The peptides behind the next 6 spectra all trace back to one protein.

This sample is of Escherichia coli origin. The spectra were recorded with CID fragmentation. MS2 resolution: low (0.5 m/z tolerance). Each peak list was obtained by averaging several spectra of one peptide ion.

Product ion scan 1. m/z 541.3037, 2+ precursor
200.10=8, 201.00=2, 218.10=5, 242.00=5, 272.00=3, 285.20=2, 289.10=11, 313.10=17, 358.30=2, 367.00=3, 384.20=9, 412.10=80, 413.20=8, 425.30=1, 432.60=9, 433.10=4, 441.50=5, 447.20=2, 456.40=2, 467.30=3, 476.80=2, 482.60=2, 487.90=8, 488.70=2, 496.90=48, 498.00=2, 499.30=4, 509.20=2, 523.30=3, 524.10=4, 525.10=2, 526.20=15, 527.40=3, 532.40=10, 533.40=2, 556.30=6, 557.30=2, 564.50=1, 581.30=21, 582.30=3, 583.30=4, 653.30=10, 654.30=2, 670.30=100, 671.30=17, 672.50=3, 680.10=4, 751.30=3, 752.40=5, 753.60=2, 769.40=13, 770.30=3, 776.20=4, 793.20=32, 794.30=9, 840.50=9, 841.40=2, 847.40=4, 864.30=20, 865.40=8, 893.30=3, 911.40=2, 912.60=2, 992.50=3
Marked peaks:
ion	m/z
y2-H2O	200.10
y2	218.10
b3	242.00
y3-NH3	272.00
a4	285.20
y3	289.10
b4	313.10
a5 or y4-H2O	384.20
b5	412.10
b5 13C	413.20
y5	499.30
b6	526.20
prec-H2O++	532.40
y6	556.30
y6 13C	557.30
b7	583.30
y7-NH3	653.30
y7-NH3 13C	654.30
y7	670.30
y7 13C	671.30
y8-NH3	752.40
y8-NH3 13C	753.60
y8	769.40
y8 13C	770.30
y9	840.50
y9 13C	841.40
b10-NH3	847.40
b10	864.30
b10 13C	865.40
y10	911.40
b11	992.50
Call: AVAAVNGPIAQA
Probability correct: 0.99

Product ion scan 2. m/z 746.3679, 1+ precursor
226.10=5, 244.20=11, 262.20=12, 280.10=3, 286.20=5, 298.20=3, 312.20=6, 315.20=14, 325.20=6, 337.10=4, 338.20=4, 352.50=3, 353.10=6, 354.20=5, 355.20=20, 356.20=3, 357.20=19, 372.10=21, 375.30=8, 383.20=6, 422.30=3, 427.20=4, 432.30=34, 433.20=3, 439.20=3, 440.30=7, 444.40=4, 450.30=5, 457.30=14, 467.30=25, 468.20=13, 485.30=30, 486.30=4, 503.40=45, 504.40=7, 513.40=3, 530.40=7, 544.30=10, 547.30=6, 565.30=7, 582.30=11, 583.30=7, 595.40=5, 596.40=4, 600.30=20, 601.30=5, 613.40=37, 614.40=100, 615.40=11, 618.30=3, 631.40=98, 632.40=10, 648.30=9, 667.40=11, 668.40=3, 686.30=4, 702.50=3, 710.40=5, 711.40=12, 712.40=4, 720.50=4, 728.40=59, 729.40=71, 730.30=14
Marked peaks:
ion	m/z
y2-H2O or b2	244.20
y2	262.20
b3	315.20
b4	372.10
y3	375.30
y4	432.30
y4 13C	433.20
a5	457.30
b5-H2O	467.30
b5	485.30
b5 13C	486.30
y5	503.40
y5 13C	504.40
b6-H2O	582.30
b6	600.30
b6 13C	601.30
y6-H2O	613.40
y6-NH3	614.40
y6-NH3 13C	615.40
y6	631.40
y6 13C	632.40
prec-H2O	728.40
prec-NH3	729.40
Call: DQAGIDK
Probability correct: 0.99

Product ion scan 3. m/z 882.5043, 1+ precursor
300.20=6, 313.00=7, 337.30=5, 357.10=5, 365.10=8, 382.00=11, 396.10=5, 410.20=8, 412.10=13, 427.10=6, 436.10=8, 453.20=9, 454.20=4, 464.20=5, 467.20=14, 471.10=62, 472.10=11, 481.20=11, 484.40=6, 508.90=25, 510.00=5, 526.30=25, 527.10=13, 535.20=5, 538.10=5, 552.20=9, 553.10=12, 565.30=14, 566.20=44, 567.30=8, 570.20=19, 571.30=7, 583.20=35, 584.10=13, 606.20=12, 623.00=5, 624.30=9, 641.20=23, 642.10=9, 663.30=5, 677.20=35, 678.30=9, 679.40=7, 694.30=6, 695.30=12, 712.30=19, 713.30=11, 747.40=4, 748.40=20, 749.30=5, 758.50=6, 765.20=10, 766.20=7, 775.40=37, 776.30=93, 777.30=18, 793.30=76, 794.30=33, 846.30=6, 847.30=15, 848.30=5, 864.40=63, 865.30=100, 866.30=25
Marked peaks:
ion	m/z
b5	412.10
y5	471.10
y5 13C	472.10
b6	526.30
b7-NH3	566.20
b7-NH3 13C	567.30
y6	570.20
y6 13C	571.30
b7	583.20
b7 13C	584.10
y7	641.20
y7 13C	642.10
y8	712.30
y8 13C	713.30
b9-H2O	775.40
b9-NH3	776.30
b9-NH3 13C	777.30
b9	793.30
b9 13C	794.30
prec-H2O	864.40
Call: AVAAVNGPIA
Probability correct: 0.99

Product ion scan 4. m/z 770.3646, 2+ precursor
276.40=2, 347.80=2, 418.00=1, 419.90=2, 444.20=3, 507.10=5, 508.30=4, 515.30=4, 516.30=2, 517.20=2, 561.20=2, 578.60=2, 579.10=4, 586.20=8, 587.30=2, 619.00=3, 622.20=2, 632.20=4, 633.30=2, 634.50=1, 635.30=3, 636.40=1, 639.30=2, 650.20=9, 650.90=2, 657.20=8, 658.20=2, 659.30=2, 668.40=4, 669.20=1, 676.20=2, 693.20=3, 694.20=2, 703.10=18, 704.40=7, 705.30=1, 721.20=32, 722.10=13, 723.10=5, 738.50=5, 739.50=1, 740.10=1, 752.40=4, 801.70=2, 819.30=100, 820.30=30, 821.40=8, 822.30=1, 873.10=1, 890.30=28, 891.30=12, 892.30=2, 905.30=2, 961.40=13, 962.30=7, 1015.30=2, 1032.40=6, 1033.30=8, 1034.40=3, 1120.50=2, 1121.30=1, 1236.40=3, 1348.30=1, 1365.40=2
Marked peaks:
ion	m/z
y5	507.10
b6	579.10
a7	622.20
b7-H2O	632.20
b7-H2O 13C	633.30
y7	635.30
y7 13C	636.40
b7	650.20
y15++	668.40
a8	693.20
b8-H2O	703.10
b8	721.20
b8 13C	722.10
y9	819.30
y9 13C	820.30
y10	890.30
y10 13C	891.30
b10	905.30
y11	961.40
b11	962.30
y12	1032.40
b12	1033.30
b12 13C	1034.40
y14	1236.40
Call: GFVGM[Oxidation]AAAPSGASTGSR
Probability correct: 0.99

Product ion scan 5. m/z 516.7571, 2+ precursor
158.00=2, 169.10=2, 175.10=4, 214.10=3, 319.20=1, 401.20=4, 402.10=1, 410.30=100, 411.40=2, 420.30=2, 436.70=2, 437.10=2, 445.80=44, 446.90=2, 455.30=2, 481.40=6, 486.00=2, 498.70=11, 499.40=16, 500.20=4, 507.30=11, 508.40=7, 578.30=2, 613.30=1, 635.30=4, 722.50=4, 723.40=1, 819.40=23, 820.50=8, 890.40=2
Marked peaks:
ion	m/z
y1	175.10
b3	214.10
y3	319.20
y9-H2O++	401.20
y9++	410.30
y4	420.30
y10++	445.80
y11++	481.40
y5	507.30
y6	578.30
b8	613.30
y7	635.30
y8	722.50
y8 13C	723.40
y9	819.40
y9 13C	820.50
Call: AAAPSGASTGSR
Probability correct: 0.99

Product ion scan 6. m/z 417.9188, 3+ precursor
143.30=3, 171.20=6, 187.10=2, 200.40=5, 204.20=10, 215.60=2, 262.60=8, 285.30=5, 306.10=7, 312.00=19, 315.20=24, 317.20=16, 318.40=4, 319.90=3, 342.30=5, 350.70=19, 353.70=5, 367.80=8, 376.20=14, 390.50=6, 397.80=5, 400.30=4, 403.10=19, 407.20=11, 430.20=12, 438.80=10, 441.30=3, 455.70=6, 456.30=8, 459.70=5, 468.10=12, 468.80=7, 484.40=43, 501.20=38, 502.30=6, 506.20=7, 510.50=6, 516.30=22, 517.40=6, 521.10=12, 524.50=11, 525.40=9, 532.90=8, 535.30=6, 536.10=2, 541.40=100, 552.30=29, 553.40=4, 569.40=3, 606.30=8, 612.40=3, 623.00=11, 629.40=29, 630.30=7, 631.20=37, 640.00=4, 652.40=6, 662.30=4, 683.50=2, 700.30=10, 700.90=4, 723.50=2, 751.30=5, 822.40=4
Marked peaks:
ion	m/z
y2	204.20
b7++	312.00
y6++	315.20
y3	317.20
y7++	350.70
b8++	376.20
y8++	407.20
y4	430.20
y9++	455.70
b10++	468.10
y10++	484.40
y5	501.20
y5 13C	502.30
y11++	541.40
b6	552.30
y6	629.40
y6 13C	630.30
y7	700.30
b8	751.30
b9	822.40
Call: AVNGPIAQALIGK
Probability correct: 0.99

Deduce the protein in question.
Enolase (eno, P0A6P9).

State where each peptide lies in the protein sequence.
GFVGMAAAPSGASTGSR (30-46), AAAPSGASTGSR (35-46), AVAAVNGPIA (67-76), AVAAVNGPIAQA (67-78), AVNGPIAQALIGK (70-82), DQAGIDK (86-92).

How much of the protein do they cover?
Covered residues: 40/432 (9%).